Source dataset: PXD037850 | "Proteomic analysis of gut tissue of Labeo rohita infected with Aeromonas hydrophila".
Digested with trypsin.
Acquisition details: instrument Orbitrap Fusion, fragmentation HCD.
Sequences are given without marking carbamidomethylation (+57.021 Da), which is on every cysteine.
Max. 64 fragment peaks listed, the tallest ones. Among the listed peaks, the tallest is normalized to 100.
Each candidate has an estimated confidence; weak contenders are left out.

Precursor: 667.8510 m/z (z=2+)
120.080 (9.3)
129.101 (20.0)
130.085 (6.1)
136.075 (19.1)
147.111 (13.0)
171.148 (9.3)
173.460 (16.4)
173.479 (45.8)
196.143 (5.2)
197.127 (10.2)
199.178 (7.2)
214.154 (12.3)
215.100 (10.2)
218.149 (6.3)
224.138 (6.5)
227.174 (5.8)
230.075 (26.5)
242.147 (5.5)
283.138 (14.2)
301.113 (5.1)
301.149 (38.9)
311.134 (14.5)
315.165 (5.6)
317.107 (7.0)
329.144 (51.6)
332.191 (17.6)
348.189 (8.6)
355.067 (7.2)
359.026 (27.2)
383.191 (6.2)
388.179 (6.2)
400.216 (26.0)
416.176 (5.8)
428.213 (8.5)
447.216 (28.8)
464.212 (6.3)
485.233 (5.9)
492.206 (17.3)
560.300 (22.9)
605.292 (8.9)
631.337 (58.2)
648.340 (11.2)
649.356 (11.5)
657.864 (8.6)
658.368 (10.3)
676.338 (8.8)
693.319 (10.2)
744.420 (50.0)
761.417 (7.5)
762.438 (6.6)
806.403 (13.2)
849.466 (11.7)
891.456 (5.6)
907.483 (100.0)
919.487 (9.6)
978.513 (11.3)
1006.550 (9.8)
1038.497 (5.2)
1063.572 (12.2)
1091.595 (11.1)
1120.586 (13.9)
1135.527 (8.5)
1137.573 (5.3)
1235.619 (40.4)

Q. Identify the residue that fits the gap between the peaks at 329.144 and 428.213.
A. The separation is 99.069, consistent with valine (V) at residue mass 99.068.

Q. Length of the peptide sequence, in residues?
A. The peptide is 13 residues long.

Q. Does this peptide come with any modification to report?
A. Yes. Mods: deamidation on N2.

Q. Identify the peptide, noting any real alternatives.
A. VN(+0.98)GGVYLAIDNAK
Posterior probability: 99%
Could also be: none

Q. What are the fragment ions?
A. y1 = 147.111, y2 = 218.149, y3 = 332.191, y4 = 447.216, y5 = 560.300, y6 = 631.337, y7 = 744.420, y8 = 907.483, y9 = 1006.550, y10 = 1063.572, y11 = 1120.586, y12 = 1235.619, b2 = 215.100, b4 = 329.144, b5 = 428.213, y1-H2O = 129.101, y1-NH3 = 130.085, y3-NH3 = 315.165, b4-H2O = 311.134, a4 = 301.149, a5 = 400.216, internal DN = 230.075, internal DNA = 301.113, internal YLA = 348.189, imm(Y) = 136.075

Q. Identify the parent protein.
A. Type I cytoskeletal 50 kDa-like protein (ROHU_022149, A0A498MVR9), residues 223 to 235 (shared; other genes: 1).